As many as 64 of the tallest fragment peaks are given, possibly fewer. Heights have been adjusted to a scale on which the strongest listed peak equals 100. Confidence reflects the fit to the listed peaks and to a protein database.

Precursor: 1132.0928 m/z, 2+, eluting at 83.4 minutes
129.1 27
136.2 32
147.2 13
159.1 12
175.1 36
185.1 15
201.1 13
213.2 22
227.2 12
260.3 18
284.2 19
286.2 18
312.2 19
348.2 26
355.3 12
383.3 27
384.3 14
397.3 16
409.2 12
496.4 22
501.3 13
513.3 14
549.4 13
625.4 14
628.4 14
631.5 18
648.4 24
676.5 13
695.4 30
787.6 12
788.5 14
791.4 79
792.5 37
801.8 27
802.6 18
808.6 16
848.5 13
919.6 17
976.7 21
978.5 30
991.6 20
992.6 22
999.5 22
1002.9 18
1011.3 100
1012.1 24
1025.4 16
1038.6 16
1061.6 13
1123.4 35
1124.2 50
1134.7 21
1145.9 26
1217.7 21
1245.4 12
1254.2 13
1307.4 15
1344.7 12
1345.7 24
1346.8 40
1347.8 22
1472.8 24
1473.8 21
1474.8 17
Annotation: 136.2 is imm Y, 175.1 is y1, 496.4 is b4-NH3, 513.3 is b4, 549.4 is y4, 631.5 is y5-NH3, 648.4 is y5, 676.5 is b5, 791.4 is b6, 792.5 is b6 M+1, 808.6 is b15 2+, 848.5 is y7, 919.6 is y8, 1011.3 is y18 2+, 1123.4 is precursor-H2O 2+, 1217.7 is y11, 1344.7 is b12, 1472.8 is y14, 1473.8 is y14 M+1
Peptide call: LENRYDALAAQVAAEVQFVR (confidence 99%)
Modified residues: none; Molecular formula: C100H159N29O31; Calculated monoisotopic mass: 2262.1757 Da; Mass error: -2.0 ppm; Explained intensity: 38%; Protein's organism: Mus musculus; Neutral mass: 2262.171 Da; Stretches of unproven order: L1-E2, N3-R4, A7-A9, A10-V12, A14-E15, Q17-V19

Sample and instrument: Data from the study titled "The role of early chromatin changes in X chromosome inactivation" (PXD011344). The sample originates from Mus musculus. The sample: strain: TX1072 female embryonic stem cell line or derived clone; material: embryonic stem cell nuclear extract; extract: anti-FLAG immunoprecipitation, on-bead digest. Protease for the digest: trypsin. Acquisition: HCD on Orbitrap Fusion. The fragment scans are low resolution (about ±0.5 m/z).